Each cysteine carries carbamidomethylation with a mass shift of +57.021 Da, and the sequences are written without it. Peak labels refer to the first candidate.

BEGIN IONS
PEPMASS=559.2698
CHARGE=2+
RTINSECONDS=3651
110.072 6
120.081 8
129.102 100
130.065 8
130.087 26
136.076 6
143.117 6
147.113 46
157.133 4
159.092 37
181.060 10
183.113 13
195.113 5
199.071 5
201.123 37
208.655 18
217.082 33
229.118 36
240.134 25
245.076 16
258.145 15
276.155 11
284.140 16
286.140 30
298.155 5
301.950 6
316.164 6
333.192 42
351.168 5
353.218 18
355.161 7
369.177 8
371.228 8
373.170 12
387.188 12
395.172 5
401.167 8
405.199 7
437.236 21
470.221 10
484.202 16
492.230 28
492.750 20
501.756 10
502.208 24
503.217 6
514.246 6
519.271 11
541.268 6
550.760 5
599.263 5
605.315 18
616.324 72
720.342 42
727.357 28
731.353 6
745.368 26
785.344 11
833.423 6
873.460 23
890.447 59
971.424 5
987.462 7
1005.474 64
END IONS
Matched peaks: y1-H2O+ at 129.102, y1-NH3+ at 130.087, y1+ at 147.113, imm. W at 159.092, a2+ at 217.082, int. EK-H2O at 240.134, b2+ at 245.076, int. EK at 258.145, int. PW at 284.140, y2-NH3+ at 316.164, y2+ at 333.192, b3-H2O+ at 355.161, int. EKE-H2O at 369.177, b3+ at 373.170, int. EKE at 387.188, y6++ at 437.236, int. PWW at 470.221, b4-H2O+ at 484.202, y7-H2O++ at 492.750, y7++ at 501.756, b4+ at 502.208, y3+ at 519.271, prec-NH3++ at 550.760, b5+ at 599.263, y4+ at 616.324, y5-H2O+ at 727.357, y5+ at 745.368, b6+ at 785.344, y6+ at 873.460, b7+ at 971.424
Peptide matches:
#1 DEKEPWWK 0.99
PTMs: none; Molecular formula: C53H72N12O15; Theoretical neutral mass: 1116.5240 Da; Mass error: +0.9 ppm; Intensity explained: 57%; Backbone bonds with an ion: 7 of 7; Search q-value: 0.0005; Observed mass: 1116.525 Da; Order not shown by the fragments: none
Likely interfering peptide: IDGLDISEEK [z=2] - b2+ at 229.118, y2+ at 276.155, b3+ at 286.140, y3+ at 405.199, y4+ at 492.230, b5+ at 514.246, y5+ at 605.315, y6+ at 720.342, y7+ at 833.423, y8+ at 890.447, y9+ at 1005.474

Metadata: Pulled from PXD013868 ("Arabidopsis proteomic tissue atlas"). Material from Arabidopsis thaliana was analysed. Recorded for this sample: strain: Columbia-0; genotype: wild type. Enzymatic digestion was performed using trypsin. Fragmentation by HCD; spectra measured on Q Exactive HF.